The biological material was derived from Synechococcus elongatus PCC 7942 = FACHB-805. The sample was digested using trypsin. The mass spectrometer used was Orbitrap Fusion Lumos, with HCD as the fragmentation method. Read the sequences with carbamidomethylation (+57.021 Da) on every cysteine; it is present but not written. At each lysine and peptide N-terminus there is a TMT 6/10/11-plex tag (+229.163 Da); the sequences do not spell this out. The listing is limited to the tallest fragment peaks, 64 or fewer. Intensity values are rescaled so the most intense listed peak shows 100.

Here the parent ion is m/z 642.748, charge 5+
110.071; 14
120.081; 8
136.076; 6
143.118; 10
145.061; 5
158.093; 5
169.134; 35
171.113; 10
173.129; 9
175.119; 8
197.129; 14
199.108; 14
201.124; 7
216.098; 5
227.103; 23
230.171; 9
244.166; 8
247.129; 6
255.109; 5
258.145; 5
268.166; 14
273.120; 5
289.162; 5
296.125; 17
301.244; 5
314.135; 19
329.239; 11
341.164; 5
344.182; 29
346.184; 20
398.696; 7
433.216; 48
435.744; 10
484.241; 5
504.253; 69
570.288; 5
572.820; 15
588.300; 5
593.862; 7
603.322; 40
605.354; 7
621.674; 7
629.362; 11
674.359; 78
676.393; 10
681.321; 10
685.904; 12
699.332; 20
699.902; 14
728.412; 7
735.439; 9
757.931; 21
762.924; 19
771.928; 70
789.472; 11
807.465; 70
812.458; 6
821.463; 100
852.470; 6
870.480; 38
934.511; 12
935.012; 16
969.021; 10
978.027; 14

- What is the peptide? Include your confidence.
  VFEALIQRPDGSVPESLGSQPVAVASGGGR [0.99]

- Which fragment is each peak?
  y1 +R: 175.12
y3 +GG: 289.16
y4 +G: 346.18
y5 +S: 433.22
y6 +A: 504.25
y7 +V: 603.32
y8 +A: 674.36
y10 +PV: 870.48
y10^2+: 435.74
b1 +V: 329.24
b3 +FE: 605.35
b4 +A: 676.39
b5 +L: 789.47
b8^2+ +IQR: 593.86
b10^2+ +PD: 699.90
b11^2+ +G: 728.41
b12^2+ +S: 771.93
b13^2+ +V: 821.46
b15^2+ +PE: 934.51
b16^2+ +S: 978.03
y1-17: 158.09
y10-18: 852.47
b12-18^2+: 762.92
b13-18^2+: 812.46
b16-18^2+: 969.02
a1: 301.24
internal LG-28: 143.12
internal GS: 145.06
internal VP-28: 169.13
internal LG: 171.11
internal SL-28: 173.13
internal VP: 197.13
internal PE-28: 199.11
internal SL: 201.12
internal SQ: 216.10
internal PE: 227.10
internal GSQ-18: 255.11
internal SLG: 258.15
internal PVA: 268.17
internal GSQ: 273.12
internal PES-18: 296.13
internal PES: 314.14
internal PESLG: 484.24
imm. F: 120.08
tag ion: 230.17
b15^2+ 13C: 935.01